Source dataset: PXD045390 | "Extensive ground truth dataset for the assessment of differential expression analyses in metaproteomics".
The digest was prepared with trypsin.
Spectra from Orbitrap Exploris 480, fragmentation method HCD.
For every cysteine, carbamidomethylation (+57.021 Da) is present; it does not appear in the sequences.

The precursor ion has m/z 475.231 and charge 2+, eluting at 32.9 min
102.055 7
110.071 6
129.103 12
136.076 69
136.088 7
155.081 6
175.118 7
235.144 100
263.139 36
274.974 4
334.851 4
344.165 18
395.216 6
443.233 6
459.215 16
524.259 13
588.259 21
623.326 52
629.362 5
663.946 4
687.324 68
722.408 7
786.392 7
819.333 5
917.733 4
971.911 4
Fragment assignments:
175.12: y1
459.22: y3
588.26: y4
687.32: y5
344.17: y5^2
786.39: y6
263.14: b2
395.22: y3-64
524.26: y4-64
623.33: y5-64
235.14: a2
443.23: precursor-64^2
102.06: immonium E
110.07: immonium H
136.08: immonium Y
Proposed sequence: YVVEHM[+15.9949]R, 99%
Modifications: oxidation on M6
Chemical formula: C41H64N12O12S
Intensity explained: 87%
Cleavages seen: 5 of 6
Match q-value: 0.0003